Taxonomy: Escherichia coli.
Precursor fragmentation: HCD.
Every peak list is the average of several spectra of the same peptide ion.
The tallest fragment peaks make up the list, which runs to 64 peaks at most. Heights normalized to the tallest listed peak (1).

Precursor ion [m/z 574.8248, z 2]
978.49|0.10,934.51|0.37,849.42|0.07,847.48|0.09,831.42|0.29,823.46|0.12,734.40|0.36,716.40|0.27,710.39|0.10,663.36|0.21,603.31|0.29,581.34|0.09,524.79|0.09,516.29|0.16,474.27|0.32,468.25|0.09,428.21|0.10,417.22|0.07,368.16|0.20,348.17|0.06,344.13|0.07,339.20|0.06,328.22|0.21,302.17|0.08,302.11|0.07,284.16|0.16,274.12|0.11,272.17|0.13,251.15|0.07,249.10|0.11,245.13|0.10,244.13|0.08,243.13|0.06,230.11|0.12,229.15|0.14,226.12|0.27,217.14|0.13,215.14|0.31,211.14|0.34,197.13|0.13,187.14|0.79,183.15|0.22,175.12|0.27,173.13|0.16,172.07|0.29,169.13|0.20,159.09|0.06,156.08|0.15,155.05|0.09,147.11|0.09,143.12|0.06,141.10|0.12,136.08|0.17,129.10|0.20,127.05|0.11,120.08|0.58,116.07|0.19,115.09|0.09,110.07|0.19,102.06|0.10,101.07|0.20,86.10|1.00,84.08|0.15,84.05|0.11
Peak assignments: 175.12 (y1 +R) | 417.22 (y3 +NQ) | 516.29 (y4 +V) | 663.36 (y5 +F) | 734.40 (y6 +A) | 847.48 (y7 +I) | 934.51 (y8 +S) | 215.14 (b2 +TL) | 302.17 (b3 +S) | 197.13 (b2-H2O) | 284.16 (b3-H2O) | 187.14 (a2) | 84.05 (imm. Q-NH3) | 86.10 (imm. L/I) | 101.07 (imm. Q) | 120.08 (imm. F)
Peptide: TLSIAFVNQR
Reliability: 99%
PTMs: none; Molecular formula: C51H85N15O15; Taxon: Escherichia coli; Order taken from the database: T1-L2, N8-Q9